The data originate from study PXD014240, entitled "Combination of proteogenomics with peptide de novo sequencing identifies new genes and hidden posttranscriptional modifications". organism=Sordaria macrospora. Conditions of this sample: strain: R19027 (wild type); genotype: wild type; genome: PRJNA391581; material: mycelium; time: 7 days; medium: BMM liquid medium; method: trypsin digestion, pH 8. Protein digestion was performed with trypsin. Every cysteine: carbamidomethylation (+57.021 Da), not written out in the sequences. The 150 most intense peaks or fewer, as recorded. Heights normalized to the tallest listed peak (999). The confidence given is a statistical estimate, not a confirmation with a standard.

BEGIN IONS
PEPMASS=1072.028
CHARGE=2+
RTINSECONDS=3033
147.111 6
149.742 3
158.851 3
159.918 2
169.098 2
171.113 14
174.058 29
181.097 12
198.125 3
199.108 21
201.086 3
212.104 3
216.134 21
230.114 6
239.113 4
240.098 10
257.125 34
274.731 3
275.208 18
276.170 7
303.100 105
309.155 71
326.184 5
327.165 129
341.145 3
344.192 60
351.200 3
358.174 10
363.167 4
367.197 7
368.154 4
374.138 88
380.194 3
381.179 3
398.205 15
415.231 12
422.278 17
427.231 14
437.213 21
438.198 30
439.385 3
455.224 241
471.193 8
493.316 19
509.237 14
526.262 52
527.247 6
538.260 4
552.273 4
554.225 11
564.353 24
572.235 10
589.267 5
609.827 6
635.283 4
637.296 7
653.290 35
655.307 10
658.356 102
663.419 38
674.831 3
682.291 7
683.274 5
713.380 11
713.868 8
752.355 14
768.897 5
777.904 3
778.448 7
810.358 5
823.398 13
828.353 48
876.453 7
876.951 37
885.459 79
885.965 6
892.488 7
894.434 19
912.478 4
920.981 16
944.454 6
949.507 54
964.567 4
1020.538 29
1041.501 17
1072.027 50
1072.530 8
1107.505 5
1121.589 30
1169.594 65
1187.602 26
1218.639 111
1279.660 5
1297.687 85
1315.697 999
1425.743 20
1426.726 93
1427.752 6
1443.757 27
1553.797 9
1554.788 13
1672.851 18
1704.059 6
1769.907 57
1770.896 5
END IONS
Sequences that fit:
* [Acetyl]-MEAPTQQPPTAGNDVAAFKK (prob. 0.99)
Modifications: acetylation on the N-terminus; Calculated mass: 2142.0416 Da; Matched intensity: 84%; Bond coverage: 19 of 19; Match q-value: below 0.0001; Protein match: Uncharacterized protein (SMACR_02451, A0A8S8ZND1); Observed mass: 2142.041 Da
Assignments: 1315.697 is y13+ | 455.224 is int. PTQQ | 327.165 is int. PTQ | 1218.639 is y12+ | 303.100 is b2+ | 658.356 is y13++ | 1426.726 is y14-NH3+ | 374.138 is b3+ | 1297.687 is y13-H2O+ | 885.459 is y17++ | 309.155 is int. PTQ-H2O | 1769.907 is y17+ | 949.507 is y9+ | 1072.027 is precursor++ | 828.353 is b7+ | 663.419 is y6+ | 876.951 is y17-NH3++ | 257.125 is int. QQ | 1121.589 is y11+ | 1020.538 is y10+ | 174.058 is b1+ | 1443.757 is y14+ | 564.353 is y5+ | 199.108 is int. PT | 1425.743 is y14-H2O+ | 493.316 is y4+ | 1672.851 is y16+ | 275.208 is y2+ | 422.278 is y3+ | 920.981 is y18++ | 398.205 is int. APTQ | 171.113 is int. VA | 1554.788 is y15-NH3+ | 181.097 is int. PT-H2O | 554.225 is b5-H2O+ | 713.380 is y14-H2O++ | 572.235 is b5+ | 358.174 is int. TQQ | 1553.797 is y15-H2O+ | 713.868 is y14-NH3++ | 1072.530 is precursor++ isotope | 471.193 is b4+ | 876.453 is y17-H2O++ | 276.170 is int. FK | 682.291 is b6-H2O+ | 778.448 is y7+ | 367.197 is int. PPTA | 892.488 is y8+ | 885.965 is y17++ isotope | 609.827 is y12++ | 230.114 is int. TQ | 147.111 is y1+ | 810.358 is b7-H2O+ | 683.274 is b6-NH3+ | 1770.896 is y17+ isotope | 912.478 is y18-NH3++ | 552.273 is int. PTQQP | 538.260 is int. PPTAGN | 201.086 is int. EA | 777.904 is y15-NH3++ | 212.104 is int. TQ-H2O | 169.098 is int. AP